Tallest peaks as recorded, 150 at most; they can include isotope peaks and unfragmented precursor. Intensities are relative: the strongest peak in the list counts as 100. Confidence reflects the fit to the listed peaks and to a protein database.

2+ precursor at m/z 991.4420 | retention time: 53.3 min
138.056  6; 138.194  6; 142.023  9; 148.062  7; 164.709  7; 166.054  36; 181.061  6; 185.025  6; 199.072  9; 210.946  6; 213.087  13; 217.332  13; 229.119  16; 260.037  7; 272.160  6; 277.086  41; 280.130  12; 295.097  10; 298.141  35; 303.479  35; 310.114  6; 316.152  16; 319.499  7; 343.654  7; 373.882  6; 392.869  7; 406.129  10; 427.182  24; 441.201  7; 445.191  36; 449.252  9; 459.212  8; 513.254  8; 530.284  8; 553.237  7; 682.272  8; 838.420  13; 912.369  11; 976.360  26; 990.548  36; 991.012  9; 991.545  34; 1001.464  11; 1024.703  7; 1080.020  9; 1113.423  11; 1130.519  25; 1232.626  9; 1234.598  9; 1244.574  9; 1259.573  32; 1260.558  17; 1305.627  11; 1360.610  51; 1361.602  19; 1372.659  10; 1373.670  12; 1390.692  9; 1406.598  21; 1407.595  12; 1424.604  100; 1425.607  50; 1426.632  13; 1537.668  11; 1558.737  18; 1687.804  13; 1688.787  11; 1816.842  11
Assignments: 166.054: y1, 295.097: y2, 976.360: y7, 1113.423: y8, 1424.604: y11, 1537.668: y12, 316.152: b3, 445.191: b4, 1232.626: b11, 1558.737: b13, 1687.804: b14, 1816.842: b15, 277.086: y2-H2O, 406.129: y3-H2O, 912.369: y7-CH4SO, 1360.610: y11-CH4SO, 1406.598: y11-H2O, 199.072: b2-H2O, 298.141: b3-H2O, 427.182: b4-H2O, 229.119: internal-VE, 449.252: internal-PLTH, 682.272: internal-PEYYE, 1361.602: y11-CH4SO isotope, 1407.595: y11-H2O isotope, 1425.607: y11 isotope
What it could be: {"ESVELPLTHPEYYEEM[Oxidation]": "very strong"}
Modified residues: oxidation on M16 | Monoisotopic mass: 1980.8663 Da | Precursor error: +1.6 ppm | Explained intensity: 56% | Cleavages seen: 9 of 15 | Protein match: 26S proteasome regulatory subunit 4 (Rpt2, P48601) | Location: 198-213 | Specificity: one end was not made by the enzyme | Order taken from the database: E1-V3, P6-T8, P10-E11

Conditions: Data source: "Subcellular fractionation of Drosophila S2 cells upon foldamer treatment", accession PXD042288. Sampled organism(s): Drosophila melanogaster. Conditions of this sample: material: cultured cells; medium: Schneider's Drosophila medium; time: 48 h. The digest was prepared with trypsin. The peptide ions were fragmented by HCD; the mass spectrometer was Q Exactive HF.